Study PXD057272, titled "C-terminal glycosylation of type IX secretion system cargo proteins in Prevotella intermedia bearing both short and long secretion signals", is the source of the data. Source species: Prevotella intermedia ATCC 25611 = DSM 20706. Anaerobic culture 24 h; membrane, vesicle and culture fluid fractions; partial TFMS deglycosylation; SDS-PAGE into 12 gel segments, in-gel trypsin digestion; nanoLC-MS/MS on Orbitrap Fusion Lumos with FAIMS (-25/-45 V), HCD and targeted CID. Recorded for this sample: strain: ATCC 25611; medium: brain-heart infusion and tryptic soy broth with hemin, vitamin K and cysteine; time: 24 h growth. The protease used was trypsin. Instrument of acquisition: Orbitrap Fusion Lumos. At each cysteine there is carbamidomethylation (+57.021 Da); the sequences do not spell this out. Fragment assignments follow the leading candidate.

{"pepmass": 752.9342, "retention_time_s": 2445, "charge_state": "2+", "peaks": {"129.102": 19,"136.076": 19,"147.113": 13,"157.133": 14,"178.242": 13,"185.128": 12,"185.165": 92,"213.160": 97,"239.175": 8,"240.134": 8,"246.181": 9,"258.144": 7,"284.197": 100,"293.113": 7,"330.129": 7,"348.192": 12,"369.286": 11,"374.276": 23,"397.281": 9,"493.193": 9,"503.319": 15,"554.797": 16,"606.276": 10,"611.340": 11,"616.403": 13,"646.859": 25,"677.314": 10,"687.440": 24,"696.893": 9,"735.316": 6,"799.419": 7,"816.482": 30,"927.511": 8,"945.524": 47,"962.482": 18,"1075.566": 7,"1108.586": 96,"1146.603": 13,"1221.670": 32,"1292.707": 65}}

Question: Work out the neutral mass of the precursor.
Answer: 1503.854 Da, found by subtracting 1.00728 from the m/z and multiplying the difference by 2.

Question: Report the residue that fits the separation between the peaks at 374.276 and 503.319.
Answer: The spacing comes out at 129.043. That corresponds to glutamate (E), residue mass 129.043.

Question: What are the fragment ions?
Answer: y_1-H2O (129.102), Y immonium (136.076), y_1 (147.113), int. AL-CO (157.133), int. AL (185.128), a_2 (185.165), b_2 (213.160), int. EK-H2O (240.134), y_2 (246.181), int. EK (258.144), b_3 (284.197), int. YE (293.113), int. EEA (330.129), int. ALY (348.192), a_4 (369.286), y_3 (374.276), b_4 (397.281), int. YEEA (493.193), y_4 (503.319), y_9^2 (554.797), y_10^2 (611.340), y_5 (616.403), y_11^2 (646.859), y_6 (687.440), y_7 (816.482), y_8-H2O (927.511), y_8 (945.524), y_9 (1108.586), y_10 (1221.670), y_11 (1292.707)

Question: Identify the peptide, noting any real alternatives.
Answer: LVALYEEALEKVK
Posterior probability: 0.99
Next best: -

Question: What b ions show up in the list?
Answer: b2, b3 and b4.

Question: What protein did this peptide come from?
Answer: Acyl-CoA dehydrogenase (CUC04_00660, A0A2G9IE82), residues 483 to 495 (not unique: other genes encoding it, 12).

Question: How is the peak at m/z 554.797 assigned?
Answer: m/z 554.797 = y_9^2; the last 9 residues (YEEALEKVK), charge 2+.